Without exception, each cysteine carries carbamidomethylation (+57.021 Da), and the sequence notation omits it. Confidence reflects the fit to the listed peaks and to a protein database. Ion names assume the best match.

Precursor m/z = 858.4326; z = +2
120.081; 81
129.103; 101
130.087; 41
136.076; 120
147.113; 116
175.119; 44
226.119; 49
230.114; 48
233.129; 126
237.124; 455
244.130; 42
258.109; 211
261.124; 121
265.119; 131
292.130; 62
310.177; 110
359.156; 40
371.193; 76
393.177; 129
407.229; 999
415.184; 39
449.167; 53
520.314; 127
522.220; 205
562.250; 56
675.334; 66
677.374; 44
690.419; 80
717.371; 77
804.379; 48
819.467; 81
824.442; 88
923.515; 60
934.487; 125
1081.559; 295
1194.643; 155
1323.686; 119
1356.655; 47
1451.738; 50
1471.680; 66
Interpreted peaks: y(1) +K 147.11, y(2) +Y 310.18, y(3) +P 407.23, y(4) +I 520.31, y(6) +GL 690.42, y(7) +E 819.47, y(8) +D 934.49, y(9) +F 1081.56, y(10) +I 1194.64, y(11) +E 1323.69, y(12) +Q 1451.74, b(2) +TY 265.12, b(3) +Q 393.18, b(4) +E 522.22, y(1)-H2O 129.10, y(1)-NH3 130.09, y(12)-H2O 2+ 717.37, a(2) 237.12, internal QE-CO 230.11, internal PY-CO 233.13, internal QE 258.11, internal PY 261.12, internal YQ 292.13, internal QEI 371.19, internal DEGL 415.18, internal FDEG 449.17, Imm-F 120.08, Imm-Y 136.08
Sequence: TYQEIFDEGLIPYK
Match probability: 0.99
Calculated monoisotopic mass: 1714.8454 Da | Precursor mass error: +3.1 ppm | Explained intensity: 87% | Neutral mass: 1714.851 Da | Order taken from the database: T1-Y2, G9-L10

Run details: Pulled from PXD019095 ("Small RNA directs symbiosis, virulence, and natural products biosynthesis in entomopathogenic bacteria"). The sample comes from Photorhabdus laumondii. Cleavage enzyme: trypsin. MS instrument: Q Exactive.